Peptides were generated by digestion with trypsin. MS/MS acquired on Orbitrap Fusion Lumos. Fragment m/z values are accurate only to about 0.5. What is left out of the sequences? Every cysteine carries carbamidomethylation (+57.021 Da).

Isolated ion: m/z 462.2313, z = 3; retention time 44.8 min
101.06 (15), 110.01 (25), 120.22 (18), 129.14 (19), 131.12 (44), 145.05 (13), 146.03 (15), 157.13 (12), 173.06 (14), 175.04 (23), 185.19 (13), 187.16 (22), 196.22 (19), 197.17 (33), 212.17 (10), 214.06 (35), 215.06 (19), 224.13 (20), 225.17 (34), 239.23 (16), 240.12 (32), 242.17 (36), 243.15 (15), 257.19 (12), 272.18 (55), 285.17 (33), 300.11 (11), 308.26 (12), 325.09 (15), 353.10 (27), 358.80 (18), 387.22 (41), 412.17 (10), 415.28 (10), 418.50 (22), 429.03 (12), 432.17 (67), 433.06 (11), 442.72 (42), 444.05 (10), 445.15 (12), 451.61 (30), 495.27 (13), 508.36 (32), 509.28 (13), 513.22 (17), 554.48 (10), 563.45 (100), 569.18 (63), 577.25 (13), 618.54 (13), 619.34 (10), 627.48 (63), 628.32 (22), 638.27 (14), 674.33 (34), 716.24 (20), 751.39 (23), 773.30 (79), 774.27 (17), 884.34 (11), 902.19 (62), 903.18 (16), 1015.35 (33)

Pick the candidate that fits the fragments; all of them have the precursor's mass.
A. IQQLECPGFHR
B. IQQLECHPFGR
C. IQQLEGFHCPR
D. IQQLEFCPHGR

Result: C, IQQLEGFHCPR. Matched b and y ions per candidate: 8 for A, 9 for B, 14 for C and 10 for D.

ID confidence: 99%
Ion assignments: [(110.01, "imm H"), (175.04, "y1"), (214.06, "a2"), (242.17, "b2"), (272.18, "y2"), (285.17, "y4²⁺"), (353.10, "b3-NH3"), (358.80, "y5²⁺"), (387.22, "y6²⁺"), (432.17, "y3"), (433.06, "y3+i"), (451.61, "y7²⁺"), (508.36, "y8²⁺"), (569.18, "y4"), (716.24, "y5"), (773.30, "y6"), (774.27, "y6+i"), (884.34, "y7-H2O"), (1015.35, "y8")]